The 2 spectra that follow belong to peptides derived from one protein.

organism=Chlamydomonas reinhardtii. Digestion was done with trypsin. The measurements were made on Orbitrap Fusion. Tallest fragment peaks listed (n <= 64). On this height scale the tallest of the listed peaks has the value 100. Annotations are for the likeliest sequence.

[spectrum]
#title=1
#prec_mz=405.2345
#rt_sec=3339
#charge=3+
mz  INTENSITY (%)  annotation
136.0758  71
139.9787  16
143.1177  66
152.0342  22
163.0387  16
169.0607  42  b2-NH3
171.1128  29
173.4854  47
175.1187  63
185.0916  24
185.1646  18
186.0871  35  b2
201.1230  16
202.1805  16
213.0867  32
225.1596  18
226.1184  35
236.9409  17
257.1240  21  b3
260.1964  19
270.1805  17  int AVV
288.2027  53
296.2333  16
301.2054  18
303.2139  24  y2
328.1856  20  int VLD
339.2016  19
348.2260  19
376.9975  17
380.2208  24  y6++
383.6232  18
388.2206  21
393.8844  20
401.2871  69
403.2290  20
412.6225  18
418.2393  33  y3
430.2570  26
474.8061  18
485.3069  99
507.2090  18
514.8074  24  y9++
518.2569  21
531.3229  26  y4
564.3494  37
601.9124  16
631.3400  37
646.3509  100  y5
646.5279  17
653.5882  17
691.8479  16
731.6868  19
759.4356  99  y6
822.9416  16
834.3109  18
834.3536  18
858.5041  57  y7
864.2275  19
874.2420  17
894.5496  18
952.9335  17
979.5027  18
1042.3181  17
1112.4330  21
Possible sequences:
* GQAVVLDIDRK (prob. 0.99)

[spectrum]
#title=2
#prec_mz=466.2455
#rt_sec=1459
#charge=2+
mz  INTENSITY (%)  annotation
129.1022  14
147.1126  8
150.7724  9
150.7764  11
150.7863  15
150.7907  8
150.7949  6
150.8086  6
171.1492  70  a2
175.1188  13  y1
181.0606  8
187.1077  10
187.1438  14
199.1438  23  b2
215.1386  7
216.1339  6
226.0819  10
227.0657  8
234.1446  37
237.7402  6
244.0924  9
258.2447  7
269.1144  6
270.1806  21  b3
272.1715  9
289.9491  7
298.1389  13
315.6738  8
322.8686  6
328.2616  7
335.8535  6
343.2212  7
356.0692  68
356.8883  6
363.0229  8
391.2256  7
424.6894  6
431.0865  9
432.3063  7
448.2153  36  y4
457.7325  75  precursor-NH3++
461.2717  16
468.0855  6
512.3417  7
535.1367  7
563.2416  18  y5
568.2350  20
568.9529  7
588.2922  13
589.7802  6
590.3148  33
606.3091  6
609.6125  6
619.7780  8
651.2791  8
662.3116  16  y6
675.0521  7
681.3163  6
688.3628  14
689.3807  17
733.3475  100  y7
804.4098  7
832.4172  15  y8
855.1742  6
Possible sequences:
* VVAVDGSER (prob. 0.99)

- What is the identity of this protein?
  type I protein arginine methyltransferase (CHLRE_16g685900v5, A0A2K3CUR3).

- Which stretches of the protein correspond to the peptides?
  VVAVDGSER (352-360), GQAVVLDIDRK (479-489).

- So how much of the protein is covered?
  20 of the 658 residues, or 3%.